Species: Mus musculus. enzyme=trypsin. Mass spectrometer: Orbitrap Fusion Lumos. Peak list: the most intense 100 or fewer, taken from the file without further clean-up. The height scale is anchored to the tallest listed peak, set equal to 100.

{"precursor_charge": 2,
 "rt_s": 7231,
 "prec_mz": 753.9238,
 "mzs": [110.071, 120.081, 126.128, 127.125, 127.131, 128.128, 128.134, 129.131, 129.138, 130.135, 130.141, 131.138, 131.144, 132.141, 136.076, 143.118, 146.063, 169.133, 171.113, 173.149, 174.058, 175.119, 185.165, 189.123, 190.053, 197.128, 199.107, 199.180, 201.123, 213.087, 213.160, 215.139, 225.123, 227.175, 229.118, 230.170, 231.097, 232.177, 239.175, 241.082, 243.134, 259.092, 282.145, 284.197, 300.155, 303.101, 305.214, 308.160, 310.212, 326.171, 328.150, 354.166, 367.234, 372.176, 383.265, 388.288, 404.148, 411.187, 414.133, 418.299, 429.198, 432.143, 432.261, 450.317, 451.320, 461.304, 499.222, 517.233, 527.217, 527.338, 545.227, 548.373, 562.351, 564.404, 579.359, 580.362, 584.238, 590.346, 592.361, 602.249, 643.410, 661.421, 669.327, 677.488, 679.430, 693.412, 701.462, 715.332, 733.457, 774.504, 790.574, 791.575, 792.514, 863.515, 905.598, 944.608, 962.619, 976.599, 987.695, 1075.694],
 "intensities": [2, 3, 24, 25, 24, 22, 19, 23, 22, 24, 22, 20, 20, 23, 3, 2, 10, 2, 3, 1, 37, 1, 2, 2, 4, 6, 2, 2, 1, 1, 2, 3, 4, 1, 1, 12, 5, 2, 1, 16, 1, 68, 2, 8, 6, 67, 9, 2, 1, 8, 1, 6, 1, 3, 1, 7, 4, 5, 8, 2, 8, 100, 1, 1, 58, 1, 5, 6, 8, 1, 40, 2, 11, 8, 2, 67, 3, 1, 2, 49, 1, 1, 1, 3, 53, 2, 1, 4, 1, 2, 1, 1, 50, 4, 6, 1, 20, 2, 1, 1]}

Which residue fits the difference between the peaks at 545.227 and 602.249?
The distance between the peaks is 57.022, which fits the residue mass of glycine (G), 57.021.

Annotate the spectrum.
451.320 → y1
580.362 → y2
679.430 → y3
792.514 → y4
905.598 → y5
962.619 → y6
1075.694 → y7
174.058 → b1
303.101 → b2
432.143 → b3
545.227 → b4
602.249 → b5
715.332 → b6
562.351 → y2-H2O
661.421 → y3-H2O
774.504 → y4-H2O
944.608 → y6-H2O
414.133 → b3-H2O
527.217 → b4-H2O
584.238 → b5-H2O
146.063 → a1
404.148 → a3
517.233 → a4
143.118 → int(IG-CO)
171.113 → int(IG)
185.165 → int(LV-CO)
199.180 → int(IL-CO)
201.123 → int(VE-CO)
213.160 → int(LV)
215.139 → int(EI-CO)
225.123 → int(EI-H2O)
227.175 → int(IL)
229.118 → int(VE)
231.097 → int(EE-CO)
241.082 → int(EE-H2O)
243.134 → int(EI)
259.092 → int(EE)
282.145 → int(EIG-H2O)
284.197 → int(IGI)
300.155 → int(EIG)
354.166 → int(EEI-H2O)
372.176 → int(EEI)
383.265 → int(GILV)
429.198 → int(EEIG)
305.214 → intact tag
126.128 → reporter
127.125 → reporter
127.131 → reporter
128.128 → reporter
128.134 → reporter
129.131 → reporter
129.138 → reporter
130.135 → reporter
130.141 → reporter
131.138 → reporter
131.144 → reporter
132.141 → reporter

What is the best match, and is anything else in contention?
{"(ac)-MEEIGILVEK(tmtpro)": 0.99}
Probably mixed in: (tmtpro)-STVTIGLVQALTAHLK(tmtpro)/3 at m/z 754.13, with y2 564.404, b3 592.361, b4 693.412, y3 701.462, b6 863.515, b7 976.599